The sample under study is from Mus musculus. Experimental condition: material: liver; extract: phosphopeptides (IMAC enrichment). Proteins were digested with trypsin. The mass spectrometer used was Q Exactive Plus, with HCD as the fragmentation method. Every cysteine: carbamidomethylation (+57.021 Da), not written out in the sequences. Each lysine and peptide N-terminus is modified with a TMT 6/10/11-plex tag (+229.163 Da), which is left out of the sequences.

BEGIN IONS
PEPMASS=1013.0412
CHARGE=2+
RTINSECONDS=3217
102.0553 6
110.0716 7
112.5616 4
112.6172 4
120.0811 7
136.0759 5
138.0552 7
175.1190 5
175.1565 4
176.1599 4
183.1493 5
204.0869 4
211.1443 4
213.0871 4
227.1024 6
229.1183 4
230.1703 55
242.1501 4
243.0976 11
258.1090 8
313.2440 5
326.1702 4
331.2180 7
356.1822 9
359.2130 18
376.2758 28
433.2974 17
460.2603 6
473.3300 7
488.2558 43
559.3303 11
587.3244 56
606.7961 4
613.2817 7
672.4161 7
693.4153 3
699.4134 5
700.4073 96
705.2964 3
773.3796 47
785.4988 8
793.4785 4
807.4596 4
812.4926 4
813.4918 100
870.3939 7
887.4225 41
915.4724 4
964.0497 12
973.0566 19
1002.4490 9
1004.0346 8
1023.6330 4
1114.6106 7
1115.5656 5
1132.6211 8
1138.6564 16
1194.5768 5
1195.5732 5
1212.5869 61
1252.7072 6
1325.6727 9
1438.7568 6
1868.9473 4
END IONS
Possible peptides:
#1 EEVLLPLDNPY[Phospho]GK - 0.99
Modifications: phosphorylation on Y11
Elemental formula: C84[13C]8H148N17[15N]2O29P
Precursor error: +2.0 ppm
Matched intensity: 80%
Bond coverage: 10 of 12
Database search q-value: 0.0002
Protein match: Uricase (Uox, P25688)
Position in protein: 278-290
Protein's organism: Mus musculus
Neutral mass: 2024.068 Da
Peak identities: {"imm E": 102.0553, "imm Y": 136.0759, "internal LP-CO": 183.1493, "internal LP": 211.1443, "internal EV": 229.1183, "tag ion": 230.1703, "internal PLD": 326.1702, "a1": 331.2180, "b1": 359.2130, "y1": 376.2758, "y2": 433.2974, "a2": 460.2603, "b2": 488.2558, "a3": 559.3303, "b3": 587.3244, "y8^2": 606.7961, "a4": 672.4161, "b4": 700.4073, "y4": 773.3796, "a5": 785.4988, "b5": 813.4918, "y5-NH3": 870.3939, "y5": 887.4225, "p-H3PO4^2": 964.0497, "y6": 1002.4490, "p-H2O^2": 1004.0346, "b7": 1023.6330, "b8": 1138.6564, "y8-H2O": 1194.5768, "y8-H2O M+1": 1195.5732, "y8": 1212.5869, "b9": 1252.7072, "y9": 1325.6727, "y10": 1438.7568}